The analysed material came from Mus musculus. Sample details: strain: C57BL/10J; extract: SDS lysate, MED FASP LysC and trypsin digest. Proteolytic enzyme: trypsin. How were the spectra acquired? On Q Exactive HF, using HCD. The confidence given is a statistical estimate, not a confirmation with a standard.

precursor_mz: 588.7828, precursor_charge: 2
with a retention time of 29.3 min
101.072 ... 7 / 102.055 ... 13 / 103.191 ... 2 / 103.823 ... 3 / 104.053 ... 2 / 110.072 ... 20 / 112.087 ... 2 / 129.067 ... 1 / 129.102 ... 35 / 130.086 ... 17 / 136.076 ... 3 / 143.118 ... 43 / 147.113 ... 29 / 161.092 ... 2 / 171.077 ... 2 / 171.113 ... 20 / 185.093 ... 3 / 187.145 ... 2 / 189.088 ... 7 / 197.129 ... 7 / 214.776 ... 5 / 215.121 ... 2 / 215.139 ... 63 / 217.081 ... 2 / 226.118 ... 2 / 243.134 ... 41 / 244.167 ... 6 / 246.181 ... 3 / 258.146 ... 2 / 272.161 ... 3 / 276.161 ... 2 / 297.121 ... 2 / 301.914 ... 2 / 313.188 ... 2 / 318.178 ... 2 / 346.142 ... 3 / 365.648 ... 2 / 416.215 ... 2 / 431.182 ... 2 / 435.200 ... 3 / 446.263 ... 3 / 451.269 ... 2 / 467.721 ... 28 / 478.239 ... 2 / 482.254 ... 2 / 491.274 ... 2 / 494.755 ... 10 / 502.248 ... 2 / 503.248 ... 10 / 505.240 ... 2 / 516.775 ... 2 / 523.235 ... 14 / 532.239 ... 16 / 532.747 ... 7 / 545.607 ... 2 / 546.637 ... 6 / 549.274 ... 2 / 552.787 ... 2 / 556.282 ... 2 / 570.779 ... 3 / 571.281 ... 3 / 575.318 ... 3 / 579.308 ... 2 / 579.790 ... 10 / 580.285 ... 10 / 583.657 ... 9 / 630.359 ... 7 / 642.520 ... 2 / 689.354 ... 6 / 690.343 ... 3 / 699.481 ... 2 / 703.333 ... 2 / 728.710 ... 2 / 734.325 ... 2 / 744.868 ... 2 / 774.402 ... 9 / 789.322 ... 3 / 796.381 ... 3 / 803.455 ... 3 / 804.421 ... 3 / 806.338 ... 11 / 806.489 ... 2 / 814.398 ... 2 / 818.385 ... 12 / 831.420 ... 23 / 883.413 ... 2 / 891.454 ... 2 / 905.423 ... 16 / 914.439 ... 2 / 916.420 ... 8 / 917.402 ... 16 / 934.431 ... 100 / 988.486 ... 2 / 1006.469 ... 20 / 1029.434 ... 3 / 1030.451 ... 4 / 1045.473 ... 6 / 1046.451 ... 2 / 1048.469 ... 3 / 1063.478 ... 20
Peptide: LECGGGRWGNK [0.99]
PTMs: none | Calculated mass: 1175.5506 Da | Error: +0.4 ppm | Intensity explained: 55% | Bonds covered: 7 of 10 | Neutral mass: 1175.551 Da
Matched peaks:
E immonium 102.055
R-NH3 immonium 112.087
y1-H2O 129.102
y1-NH3 130.086
y1 147.113
a2 215.139
b2 243.134
y3 318.178
b3 346.142
y8²⁺ 416.215
y9²⁺ 467.721
y10-H2O²⁺ 523.235
y10²⁺ 532.239
y7 774.402
y8-NH3 814.398
y8 831.420
b9 916.420
y9-NH3 917.402
y9 934.431
b10 1030.451
y10-H2O 1045.473
y10-NH3 1046.451
y10 1063.478